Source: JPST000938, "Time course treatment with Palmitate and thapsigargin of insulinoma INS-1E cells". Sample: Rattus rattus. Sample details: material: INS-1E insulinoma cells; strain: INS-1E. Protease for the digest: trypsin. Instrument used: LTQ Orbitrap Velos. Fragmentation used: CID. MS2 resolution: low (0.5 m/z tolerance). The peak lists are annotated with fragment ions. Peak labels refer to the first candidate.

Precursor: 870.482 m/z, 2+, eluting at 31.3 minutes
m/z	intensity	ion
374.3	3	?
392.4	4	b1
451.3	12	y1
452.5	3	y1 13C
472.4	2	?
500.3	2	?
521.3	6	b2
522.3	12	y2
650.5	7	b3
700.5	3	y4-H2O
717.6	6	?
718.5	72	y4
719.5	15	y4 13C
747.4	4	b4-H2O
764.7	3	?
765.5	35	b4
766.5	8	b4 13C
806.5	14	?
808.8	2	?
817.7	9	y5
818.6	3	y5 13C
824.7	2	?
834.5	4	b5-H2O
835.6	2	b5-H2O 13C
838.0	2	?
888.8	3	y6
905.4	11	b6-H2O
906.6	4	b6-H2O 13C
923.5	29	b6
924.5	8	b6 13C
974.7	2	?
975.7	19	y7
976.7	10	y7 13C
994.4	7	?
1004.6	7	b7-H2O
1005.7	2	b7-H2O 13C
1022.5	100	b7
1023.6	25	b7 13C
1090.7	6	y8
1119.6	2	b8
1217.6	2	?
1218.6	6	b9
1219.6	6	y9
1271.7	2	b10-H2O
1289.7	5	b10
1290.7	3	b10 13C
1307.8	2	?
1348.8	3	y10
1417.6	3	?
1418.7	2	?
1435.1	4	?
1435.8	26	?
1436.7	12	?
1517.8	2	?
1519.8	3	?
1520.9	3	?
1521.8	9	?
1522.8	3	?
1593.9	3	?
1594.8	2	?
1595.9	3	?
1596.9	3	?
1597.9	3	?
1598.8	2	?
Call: [+304.2054]-SEEDSAVPVAK[+304.2054]
Estimated probability: 99%
Share of listed intensity explained: 78%
Source protein: WW domain-binding protein 11 (Wbp11, Q5PQQ2)
Residues: 600-610
Order not fixed by the main ion series: none